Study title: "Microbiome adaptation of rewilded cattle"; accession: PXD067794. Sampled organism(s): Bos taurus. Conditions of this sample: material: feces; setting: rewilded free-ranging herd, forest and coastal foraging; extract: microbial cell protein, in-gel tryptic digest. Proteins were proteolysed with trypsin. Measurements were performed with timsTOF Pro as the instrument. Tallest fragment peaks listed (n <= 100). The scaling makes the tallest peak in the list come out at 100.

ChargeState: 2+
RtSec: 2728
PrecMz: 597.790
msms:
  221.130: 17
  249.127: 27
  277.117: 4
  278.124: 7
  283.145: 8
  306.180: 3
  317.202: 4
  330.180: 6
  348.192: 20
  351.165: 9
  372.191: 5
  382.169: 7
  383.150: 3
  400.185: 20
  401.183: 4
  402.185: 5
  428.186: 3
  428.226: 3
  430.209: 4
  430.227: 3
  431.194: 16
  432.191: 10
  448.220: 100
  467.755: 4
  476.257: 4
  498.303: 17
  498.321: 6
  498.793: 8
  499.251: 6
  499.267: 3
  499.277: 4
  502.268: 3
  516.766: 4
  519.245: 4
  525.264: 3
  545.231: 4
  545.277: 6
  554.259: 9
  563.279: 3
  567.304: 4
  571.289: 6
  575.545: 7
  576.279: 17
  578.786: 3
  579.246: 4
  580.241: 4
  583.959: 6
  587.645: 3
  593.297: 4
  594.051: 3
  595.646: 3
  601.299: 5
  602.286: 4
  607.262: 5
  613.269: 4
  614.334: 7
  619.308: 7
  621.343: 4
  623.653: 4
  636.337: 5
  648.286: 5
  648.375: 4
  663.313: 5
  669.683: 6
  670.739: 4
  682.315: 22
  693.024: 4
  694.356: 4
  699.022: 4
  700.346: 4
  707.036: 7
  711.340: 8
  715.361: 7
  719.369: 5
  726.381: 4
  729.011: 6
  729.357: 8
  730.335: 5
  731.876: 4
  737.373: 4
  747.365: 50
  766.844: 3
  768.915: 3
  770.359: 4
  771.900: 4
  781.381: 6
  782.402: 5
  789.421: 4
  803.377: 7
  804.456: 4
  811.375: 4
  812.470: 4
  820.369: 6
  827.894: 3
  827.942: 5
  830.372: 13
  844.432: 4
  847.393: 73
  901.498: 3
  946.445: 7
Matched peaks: 351.165 y3; 448.220 y4; 576.279 y5; 663.313 y6; 847.393 y8; 946.445 y9; 249.127 b2; 348.192 b3; 619.308 b6; 747.365 b7; 844.432 b8; 277.117 y2-NH3; 430.209 y4-H2O; 431.194 y4-NH3; 830.372 y8-NH3; 330.180 b3-H2O; 601.299 b6-H2O; 729.357 b7-H2O; 730.335 b7-NH3; 221.130 a2; 719.369 a7; 400.185 internal PSSQ; 554.259 internal PSSQPG
Candidates:
1. TFVPSSQPGQF | very high
Modified residues: none
Explained intensity: 53%
Bonds covered: 6 of 10
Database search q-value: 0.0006
Protein's organism: Bos taurus
Specificity: one end was not made by the enzyme